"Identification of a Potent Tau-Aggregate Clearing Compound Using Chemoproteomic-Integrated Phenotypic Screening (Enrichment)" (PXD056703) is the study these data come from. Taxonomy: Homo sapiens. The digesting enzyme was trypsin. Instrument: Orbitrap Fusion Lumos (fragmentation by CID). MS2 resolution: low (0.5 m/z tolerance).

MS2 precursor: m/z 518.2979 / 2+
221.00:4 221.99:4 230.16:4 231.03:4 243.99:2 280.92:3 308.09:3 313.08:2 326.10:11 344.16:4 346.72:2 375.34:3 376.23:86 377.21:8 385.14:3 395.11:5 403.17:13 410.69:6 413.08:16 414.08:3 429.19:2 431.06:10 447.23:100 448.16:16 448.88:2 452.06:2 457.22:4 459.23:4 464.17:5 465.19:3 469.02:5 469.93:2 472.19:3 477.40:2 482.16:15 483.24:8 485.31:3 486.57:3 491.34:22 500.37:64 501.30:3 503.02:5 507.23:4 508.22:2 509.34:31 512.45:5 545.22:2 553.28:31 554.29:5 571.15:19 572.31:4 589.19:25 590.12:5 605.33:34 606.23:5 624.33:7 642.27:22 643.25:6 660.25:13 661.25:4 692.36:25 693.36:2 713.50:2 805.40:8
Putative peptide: ETLSSAAK[TMT6plex] (95%)
Modified residues: a TMT 6/10/11-plex tag on K8; Theoretical neutral mass: 1034.5811 Da; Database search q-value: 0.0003; From protein: Echinoderm microtubule-associated protein-like 4 (EML4, Q9HC35); Measured neutral mass: 1034.581 Da
Peak identities: b3-H2O+ = 326.10, b3+ = 344.16, y1+ = 376.23, y1+ 13C = 377.21, y6++ or a4+ = 403.17, b4-H2O+ = 413.08, b4-H2O+ 13C = 414.08, y2-H2O+ = 429.19, b4+ = 431.06, y2+ = 447.23, y2+ 13C = 448.16, y3-H2O+ = 500.37, p-H2O++ = 509.34, b6-H2O+ = 571.15, b6-H2O+ 13C = 572.31, b6+ = 589.19, b6+ 13C = 590.12, y4+ = 605.33, y4+ 13C = 606.23, b7-H2O+ = 642.27, b7-H2O+ 13C = 643.25, b7+ = 660.25, b7+ 13C = 661.25, y5+ = 692.36, y5+ 13C = 693.36, y6+ = 805.40